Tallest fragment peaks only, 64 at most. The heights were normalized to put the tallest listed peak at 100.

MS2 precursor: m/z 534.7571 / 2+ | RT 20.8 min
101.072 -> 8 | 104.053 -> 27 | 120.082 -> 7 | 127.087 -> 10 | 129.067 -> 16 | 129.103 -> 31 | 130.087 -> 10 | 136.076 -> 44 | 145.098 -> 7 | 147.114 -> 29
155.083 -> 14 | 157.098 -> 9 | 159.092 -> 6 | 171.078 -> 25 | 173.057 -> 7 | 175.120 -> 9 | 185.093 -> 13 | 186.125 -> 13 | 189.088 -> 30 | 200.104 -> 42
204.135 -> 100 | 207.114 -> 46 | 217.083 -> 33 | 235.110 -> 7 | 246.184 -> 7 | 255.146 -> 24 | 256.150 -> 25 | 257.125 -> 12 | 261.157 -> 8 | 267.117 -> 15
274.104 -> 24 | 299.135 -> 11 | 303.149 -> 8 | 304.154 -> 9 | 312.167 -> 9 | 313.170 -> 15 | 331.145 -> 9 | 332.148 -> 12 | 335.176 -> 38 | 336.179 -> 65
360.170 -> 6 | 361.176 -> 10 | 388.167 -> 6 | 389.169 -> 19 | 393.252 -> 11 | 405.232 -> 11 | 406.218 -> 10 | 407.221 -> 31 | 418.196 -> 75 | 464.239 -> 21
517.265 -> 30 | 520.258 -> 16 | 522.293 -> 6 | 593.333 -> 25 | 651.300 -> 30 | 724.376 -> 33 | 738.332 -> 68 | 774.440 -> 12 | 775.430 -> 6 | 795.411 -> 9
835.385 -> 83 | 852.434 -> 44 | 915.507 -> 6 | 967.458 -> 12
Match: TDGAMAEFVK
How sure: confident
Theoretical neutral mass: 1067.4957 Da
Share of listed intensity explained: 25%
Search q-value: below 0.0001
Stretches of unproven order: none
Interpreted peaks: 852.434 y8 | 724.376 y6 | 217.083 b2 | 129.103 y1-H2O | 189.088 a2 | 147.114 y1 | 104.053 immonium M | 593.333 y5 | 274.104 b3 | 967.458 y9 | 393.252 y3 | 130.087 y1-NH3 | 795.411 y7 | 331.145 GAMA internal | 120.082 immonium F | 246.184 y2 | 522.293 y4

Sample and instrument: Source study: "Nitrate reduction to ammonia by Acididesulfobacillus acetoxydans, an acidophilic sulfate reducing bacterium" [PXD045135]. The sample is from Acididesulfobacillus acetoxydans. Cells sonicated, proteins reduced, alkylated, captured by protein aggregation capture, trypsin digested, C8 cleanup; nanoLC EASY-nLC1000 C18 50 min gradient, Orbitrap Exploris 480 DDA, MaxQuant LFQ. Conditions of this sample: strain: DSM 29876; material: cells; medium: anoxic basal medium with glycerol and yeast extract; time: mid-exponential phase; treatment: nitrate as electron acceptor (20 mM nitrate). Enzymatic digestion was performed using trypsin. For these measurements the instrument was Orbitrap Exploris 480 and fragmentation was done by HCD.